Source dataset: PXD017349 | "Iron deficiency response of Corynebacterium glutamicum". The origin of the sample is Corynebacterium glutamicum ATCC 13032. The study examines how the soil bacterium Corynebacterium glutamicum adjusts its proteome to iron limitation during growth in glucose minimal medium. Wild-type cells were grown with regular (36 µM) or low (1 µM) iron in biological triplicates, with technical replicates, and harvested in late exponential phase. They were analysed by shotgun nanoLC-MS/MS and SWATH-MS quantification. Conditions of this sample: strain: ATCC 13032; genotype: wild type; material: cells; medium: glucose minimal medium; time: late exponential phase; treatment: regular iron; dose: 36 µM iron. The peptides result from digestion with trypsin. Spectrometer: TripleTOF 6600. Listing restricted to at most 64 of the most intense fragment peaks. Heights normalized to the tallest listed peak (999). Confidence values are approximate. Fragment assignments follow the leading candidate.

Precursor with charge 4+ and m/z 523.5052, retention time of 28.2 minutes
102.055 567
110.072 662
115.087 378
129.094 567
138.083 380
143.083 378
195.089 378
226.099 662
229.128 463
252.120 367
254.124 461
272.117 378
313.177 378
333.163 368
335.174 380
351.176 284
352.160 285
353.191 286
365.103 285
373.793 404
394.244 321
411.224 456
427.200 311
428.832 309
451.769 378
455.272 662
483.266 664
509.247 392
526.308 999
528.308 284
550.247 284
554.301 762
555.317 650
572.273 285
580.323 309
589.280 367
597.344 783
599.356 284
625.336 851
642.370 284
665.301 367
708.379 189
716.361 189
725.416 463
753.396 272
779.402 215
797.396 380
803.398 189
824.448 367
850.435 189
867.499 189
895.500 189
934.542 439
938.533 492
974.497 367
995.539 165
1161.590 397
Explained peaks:
ion	m/z
imm E	102.055
imm H	110.072
b7++	313.177
a5	455.272
b5	483.266
a6	526.308
b6	554.301
a7	597.344
b7	625.336
y6-H2O	665.301
b8	753.396
b9	824.448
Call: RPGTAAAQAAEAAQNVHNQEG (0.90)
Mods: none; Calculated mass: 2089.9889 Da; Bonds covered: 5 of 20; Protein match: Bifunctional protein GlmU (glmU, Q8NRU8); Position in protein: 465-485; Organism: Corynebacterium glutamicum; Neutral mass: 2089.992 Da